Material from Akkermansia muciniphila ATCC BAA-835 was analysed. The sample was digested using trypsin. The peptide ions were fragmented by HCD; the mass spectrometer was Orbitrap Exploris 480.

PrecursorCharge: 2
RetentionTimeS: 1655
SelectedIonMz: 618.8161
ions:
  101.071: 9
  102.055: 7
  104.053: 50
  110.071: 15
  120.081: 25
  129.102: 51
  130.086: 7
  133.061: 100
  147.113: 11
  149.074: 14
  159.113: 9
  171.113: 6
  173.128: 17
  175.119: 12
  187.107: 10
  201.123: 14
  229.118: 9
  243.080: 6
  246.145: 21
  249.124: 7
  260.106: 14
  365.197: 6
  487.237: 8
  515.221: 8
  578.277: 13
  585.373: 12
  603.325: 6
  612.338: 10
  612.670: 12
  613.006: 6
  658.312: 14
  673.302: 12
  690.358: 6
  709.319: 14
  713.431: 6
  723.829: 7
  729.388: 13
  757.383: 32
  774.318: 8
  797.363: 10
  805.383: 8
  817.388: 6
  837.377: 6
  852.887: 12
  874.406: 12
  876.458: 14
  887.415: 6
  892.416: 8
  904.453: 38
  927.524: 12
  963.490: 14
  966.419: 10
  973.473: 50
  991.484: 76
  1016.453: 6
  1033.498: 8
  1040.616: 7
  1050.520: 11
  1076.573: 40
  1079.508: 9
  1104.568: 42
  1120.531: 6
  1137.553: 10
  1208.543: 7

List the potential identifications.
VSDAREVFSLN
ID confidence: 99%

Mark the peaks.
133.061 [y1], 246.145 [y2], 1050.520 [y9], 1137.553 [y10], 187.107 [b2], 658.312 [b6], 757.383 [b7], 904.453 [b8], 991.484 [b9], 1104.568 [b10], 229.118 [y2-NH3], 1033.498 [y9-NH3], 1120.531 [y10-NH3], 973.473 [b9-H2O], 487.237 [b9-H2O++], 159.113 [a2], 729.388 [a7], 876.458 [a8], 963.490 [a9], 1076.573 [a10], 173.128 [SL-CO internal], 201.123 [SL internal], 102.055 [immonium E], 120.081 [immonium F]

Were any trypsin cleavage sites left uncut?
Total missed: 1 (after R5).

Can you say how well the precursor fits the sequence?
The m/z should be 618.8146 in theory, so the error is +2.4 ppm.

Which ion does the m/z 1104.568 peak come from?
m/z 1104.568 = b10; the first 10 residues (VSDAREVFSL), charge 1+.